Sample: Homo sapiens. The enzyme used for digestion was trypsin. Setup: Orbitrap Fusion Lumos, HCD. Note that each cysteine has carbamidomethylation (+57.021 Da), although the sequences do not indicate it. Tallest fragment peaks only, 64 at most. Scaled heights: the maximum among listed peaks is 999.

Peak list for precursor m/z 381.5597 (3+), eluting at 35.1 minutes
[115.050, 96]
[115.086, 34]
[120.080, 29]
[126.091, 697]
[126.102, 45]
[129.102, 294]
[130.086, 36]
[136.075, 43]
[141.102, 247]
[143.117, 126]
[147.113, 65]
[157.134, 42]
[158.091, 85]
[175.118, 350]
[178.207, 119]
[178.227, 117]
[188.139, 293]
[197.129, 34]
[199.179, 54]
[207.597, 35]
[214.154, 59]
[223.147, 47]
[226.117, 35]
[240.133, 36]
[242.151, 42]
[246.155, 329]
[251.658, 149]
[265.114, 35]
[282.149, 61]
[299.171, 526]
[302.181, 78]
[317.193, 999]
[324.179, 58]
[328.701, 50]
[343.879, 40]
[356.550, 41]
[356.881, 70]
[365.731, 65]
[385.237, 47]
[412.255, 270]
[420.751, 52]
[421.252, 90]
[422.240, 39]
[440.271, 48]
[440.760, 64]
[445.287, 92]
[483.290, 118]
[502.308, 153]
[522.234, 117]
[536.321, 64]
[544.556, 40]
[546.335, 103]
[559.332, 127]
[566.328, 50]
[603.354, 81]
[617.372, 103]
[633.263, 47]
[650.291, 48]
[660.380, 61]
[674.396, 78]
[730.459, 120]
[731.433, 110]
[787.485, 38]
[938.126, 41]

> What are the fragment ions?
175.118 y1, 603.354 y4, 302.181 y4++, 536.321 y8++, 299.171 b3, 412.255 b4, 158.091 y1-NH3, 157.134 a2

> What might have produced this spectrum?
ALNLQK[GG]VSR
ID confidence: probable
Alternative assignments: none

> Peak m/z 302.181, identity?
Ion: y4++. m/z: 302.181. Corresponds to the last 4 residues (KVSR), charge 2+.